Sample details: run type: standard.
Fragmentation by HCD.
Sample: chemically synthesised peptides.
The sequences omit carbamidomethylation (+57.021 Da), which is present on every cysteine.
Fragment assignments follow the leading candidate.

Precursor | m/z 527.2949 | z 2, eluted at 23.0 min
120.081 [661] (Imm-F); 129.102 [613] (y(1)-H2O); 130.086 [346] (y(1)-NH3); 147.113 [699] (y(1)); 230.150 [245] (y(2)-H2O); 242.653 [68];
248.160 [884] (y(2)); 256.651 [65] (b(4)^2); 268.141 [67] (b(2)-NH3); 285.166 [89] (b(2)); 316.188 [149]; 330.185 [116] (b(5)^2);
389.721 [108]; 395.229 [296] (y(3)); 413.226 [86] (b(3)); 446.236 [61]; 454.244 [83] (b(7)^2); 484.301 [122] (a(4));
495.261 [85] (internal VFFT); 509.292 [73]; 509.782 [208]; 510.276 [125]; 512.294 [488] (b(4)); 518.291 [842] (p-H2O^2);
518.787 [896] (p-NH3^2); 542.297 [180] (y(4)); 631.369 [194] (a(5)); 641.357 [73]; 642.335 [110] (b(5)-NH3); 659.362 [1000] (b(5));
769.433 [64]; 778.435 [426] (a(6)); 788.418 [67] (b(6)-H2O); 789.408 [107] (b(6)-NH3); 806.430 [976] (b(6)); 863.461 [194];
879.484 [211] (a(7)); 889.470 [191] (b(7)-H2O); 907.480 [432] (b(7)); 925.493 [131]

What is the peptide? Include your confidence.
QRQVFFTK [99%]

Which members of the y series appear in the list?
y1, y2, y3 and y4.

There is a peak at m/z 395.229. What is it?
m/z 395.229 is due to y(3), that is, the last 3 residues (FTK), charge 1+.

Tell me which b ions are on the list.
b2, b3, b4, b5, b6 and b7.

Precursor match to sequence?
-1.4 ppm, based on a calculated m/z of 527.2956.